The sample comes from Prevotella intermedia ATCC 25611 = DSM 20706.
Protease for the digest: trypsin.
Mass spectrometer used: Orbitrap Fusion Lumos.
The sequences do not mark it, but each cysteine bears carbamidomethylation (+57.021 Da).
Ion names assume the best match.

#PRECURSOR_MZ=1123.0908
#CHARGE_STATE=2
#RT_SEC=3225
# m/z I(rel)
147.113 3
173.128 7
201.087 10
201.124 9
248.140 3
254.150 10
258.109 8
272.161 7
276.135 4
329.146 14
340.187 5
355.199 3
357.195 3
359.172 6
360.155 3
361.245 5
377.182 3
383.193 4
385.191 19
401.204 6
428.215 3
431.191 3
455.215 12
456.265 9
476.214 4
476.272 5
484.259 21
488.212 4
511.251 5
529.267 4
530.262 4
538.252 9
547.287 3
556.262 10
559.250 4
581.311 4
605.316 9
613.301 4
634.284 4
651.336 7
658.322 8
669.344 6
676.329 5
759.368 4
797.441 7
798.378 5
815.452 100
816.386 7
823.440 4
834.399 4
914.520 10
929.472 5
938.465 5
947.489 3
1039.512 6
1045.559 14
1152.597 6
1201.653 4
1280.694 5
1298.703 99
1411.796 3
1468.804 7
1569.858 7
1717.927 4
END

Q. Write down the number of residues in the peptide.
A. 21 residues.

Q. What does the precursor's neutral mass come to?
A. 2244.167 Da, calculated as (m/z − 1.00728) × 2.

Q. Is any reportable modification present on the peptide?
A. No reportable modification.

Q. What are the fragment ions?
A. 147.11: y1, 361.25: y3, 476.27: y4, 605.32: y5, 815.45: y7, 914.52: y8, 1045.56: y9, 1201.65: y11, 1298.70: y12, 1411.80: y13, 1468.80: y14, 1569.86: y15, 201.12: b2, 272.16: b3, 401.20: b4, 529.27: b5, 676.33: b6, 834.40: b8, 947.49: b9, 797.44: y7-H2O, 1280.69: y12-H2O, 254.15: b3-H2O, 383.19: b4-H2O, 511.25: b5-H2O, 658.32: b6-H2O, 759.37: b7-H2O, 816.39: b8-H2O, 929.47: b9-H2O, 173.13: a2, 201.09: internal AE, 248.14: internal QF-CO, 258.11: internal EQ, 276.14: internal QF, 329.15: internal AEQ, 340.19: internal PIE, 359.17: internal QFT-H2O, 377.18: internal QFT, 385.19: internal PGVM, 428.22: internal VAEQ, 455.22: internal PIED, 476.21: internal AEQF, 484.26: internal PGVMV, 556.26: internal PIEDT, 581.31: internal PGVMVP, 669.34: internal PIEDTI

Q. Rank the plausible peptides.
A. TVAEQFTGIPGVMVPIEDTIK
Estimated confidence: almost certain, 99%

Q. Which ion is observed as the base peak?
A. At m/z 815.452: y7, corresponding to the last 7 residues (PIEDTIK), charge 1+.

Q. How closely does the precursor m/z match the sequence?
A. The expected m/z is 1123.0929, making the error -1.8 ppm.

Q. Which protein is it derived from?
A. ATP synthase subunit beta (atpD, A0A0H5B424), residues 448 to 468.